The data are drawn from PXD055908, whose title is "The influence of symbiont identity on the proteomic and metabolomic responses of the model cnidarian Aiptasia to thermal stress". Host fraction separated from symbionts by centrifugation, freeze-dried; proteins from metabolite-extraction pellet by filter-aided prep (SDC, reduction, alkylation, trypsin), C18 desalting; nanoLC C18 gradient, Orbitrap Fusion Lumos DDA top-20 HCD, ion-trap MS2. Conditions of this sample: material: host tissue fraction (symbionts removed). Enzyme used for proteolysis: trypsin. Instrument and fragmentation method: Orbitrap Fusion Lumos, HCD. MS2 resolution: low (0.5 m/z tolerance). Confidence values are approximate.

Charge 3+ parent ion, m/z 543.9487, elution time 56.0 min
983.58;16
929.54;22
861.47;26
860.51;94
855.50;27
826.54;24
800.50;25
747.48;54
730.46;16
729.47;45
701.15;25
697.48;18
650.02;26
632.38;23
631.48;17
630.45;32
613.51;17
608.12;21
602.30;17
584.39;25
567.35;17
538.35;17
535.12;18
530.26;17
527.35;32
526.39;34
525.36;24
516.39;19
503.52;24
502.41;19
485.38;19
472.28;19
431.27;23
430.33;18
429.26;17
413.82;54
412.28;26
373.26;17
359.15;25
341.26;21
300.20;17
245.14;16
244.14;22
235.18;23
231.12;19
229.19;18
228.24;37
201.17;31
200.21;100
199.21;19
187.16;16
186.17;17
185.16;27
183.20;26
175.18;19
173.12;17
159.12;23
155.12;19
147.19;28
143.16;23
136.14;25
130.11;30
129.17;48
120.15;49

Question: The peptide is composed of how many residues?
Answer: 15 residues long.

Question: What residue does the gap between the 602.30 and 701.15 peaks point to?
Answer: The difference is 98.85, which corresponds to valine (V), residue mass 99.07.

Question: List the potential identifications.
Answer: EENGATVEAVQELIK
Estimated probability: 99%

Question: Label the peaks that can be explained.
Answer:
ion	m/z
y1	147.19
y4	502.41
y5	630.45
y6	729.47
y7	800.50
y8	929.54
b4	430.33
b6	602.30
b7	701.15
y1-H2O	129.17
a2	231.12
y3 or b3	373.26
y5 isotope	631.48
y6 isotope	730.46

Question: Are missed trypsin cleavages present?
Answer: It has none.

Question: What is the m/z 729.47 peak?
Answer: What appears at m/z 729.47 is y6, namely the last 6 residues (VQELIK), charge 1+.

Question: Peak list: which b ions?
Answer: b4, b6 and b7.

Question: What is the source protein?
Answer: Spectrin beta chain (A0A913X4F3), residues 1240 to 1254; it is shared, with other genes numbering 1.